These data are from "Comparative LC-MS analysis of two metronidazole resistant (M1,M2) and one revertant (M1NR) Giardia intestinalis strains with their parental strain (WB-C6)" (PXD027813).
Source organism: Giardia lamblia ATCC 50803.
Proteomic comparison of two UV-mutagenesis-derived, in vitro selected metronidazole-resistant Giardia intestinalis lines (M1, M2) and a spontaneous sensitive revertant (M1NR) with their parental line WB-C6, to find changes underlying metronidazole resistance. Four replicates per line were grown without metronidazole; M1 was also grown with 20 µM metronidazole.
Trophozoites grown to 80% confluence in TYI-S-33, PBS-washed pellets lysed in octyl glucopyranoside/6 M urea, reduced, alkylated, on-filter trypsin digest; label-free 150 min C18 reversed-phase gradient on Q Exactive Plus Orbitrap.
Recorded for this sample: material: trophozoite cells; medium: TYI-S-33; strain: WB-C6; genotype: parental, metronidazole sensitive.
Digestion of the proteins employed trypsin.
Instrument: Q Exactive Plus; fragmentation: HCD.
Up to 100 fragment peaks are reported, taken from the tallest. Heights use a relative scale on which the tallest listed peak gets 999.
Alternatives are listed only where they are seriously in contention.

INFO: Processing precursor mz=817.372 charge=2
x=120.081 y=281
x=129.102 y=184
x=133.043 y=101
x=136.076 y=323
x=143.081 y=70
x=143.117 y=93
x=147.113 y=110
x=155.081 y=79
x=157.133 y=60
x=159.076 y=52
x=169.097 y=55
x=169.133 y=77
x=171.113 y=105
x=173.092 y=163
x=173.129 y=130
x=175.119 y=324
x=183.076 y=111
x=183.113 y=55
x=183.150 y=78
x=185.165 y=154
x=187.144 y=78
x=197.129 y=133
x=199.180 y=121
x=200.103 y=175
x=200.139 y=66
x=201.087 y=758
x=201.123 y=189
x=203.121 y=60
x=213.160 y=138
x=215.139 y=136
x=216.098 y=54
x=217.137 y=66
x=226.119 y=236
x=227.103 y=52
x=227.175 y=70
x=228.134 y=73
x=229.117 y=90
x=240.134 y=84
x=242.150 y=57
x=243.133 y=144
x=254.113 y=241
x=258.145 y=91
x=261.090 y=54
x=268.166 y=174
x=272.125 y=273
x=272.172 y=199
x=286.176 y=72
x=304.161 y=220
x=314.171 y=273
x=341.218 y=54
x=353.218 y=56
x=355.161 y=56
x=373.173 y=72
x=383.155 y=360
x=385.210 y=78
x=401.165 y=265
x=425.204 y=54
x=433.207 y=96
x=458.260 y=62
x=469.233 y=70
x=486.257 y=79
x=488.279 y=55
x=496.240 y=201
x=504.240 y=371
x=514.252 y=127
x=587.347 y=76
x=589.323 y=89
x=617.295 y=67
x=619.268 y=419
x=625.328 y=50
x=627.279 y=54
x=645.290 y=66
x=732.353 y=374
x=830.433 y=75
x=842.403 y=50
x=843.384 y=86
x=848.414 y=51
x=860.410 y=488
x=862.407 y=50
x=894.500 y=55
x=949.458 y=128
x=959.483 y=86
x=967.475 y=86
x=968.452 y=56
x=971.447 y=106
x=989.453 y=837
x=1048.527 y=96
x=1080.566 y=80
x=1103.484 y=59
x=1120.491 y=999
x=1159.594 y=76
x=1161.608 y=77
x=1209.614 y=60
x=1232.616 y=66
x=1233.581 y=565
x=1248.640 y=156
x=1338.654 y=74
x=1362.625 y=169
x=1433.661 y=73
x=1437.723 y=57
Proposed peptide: EAAELMEQIDAEER (prob. 0.99)
Molecular formula: C66H108N18O28S
Matched intensity: 61%
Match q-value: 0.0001
Order taken from the database: E1-A2
Explained peaks: y(1) 175.119; y(2) 304.161; y(3) 433.207; y(4) 504.240; y(5) 619.268; y(6) 732.353; y(7) 860.410; y(8) 989.453; y(9) 1120.491; y(10) 1233.581; y(10)(2+) 617.295; y(11) 1362.625; y(12) 1433.661; b(2) 201.087; b(3) 272.125; b(4) 401.165; b(5) 514.252; b(6) 645.290; y(7)-H2O 842.403; y(7)-NH3 843.384; y(8)-H2O 971.447; y(9)-NH3 1103.484; b(2)-H2O 183.076; b(3)-H2O 254.113; b(4)-H2O 383.155; b(5)-H2O 496.240; b(6)-H2O 627.279; a(2) 173.092; a(4) 373.173; a(5) 486.257; internal-AA 143.081; internal-ID-CO 201.123; internal-EL-CO 215.139; internal-ID 229.117; internal-QI 242.150; internal-EL 243.133; internal-ME 261.090; internal-AEL 314.171; internal-AAEL 385.210